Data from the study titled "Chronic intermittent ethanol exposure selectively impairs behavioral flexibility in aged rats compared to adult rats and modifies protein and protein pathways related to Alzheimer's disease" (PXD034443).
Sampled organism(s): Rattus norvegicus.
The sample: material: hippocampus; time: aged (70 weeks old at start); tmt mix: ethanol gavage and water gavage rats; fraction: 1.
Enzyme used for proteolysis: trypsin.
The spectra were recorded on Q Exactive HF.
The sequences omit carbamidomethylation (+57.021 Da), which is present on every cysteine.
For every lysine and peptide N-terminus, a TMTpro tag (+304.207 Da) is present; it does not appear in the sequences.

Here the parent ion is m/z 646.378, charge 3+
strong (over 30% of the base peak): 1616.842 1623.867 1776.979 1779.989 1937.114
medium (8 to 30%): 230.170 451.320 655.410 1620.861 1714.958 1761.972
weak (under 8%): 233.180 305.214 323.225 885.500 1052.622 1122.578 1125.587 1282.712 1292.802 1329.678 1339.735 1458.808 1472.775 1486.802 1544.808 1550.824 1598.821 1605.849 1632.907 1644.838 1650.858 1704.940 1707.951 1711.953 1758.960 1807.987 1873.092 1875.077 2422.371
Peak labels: {"y(1) +K": 451.320, "y(3) +GF": 655.410, "y(5) +TE": 885.500, "b(4)": 1052.622, "b(6) +TE": 1282.712, "b(7) +G": 1339.735, "b(8) +F": 1486.802, "a(8)": 1458.808, "parent": 1937.114, "intact tag": 305.214}
Shortlist:
1. GKEETEGFK (confidence 0.90)
Mods: only the fixed ones; Calculated monoisotopic mass: 1936.1087 Da; Bond coverage: 4 of 8; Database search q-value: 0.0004; Protein: Parafibromin (Cdc73, Q4V8C8); Position in protein: 300-308; Organism: Rattus norvegicus; Order not fixed by the main ion series: G1-E4, T5-E6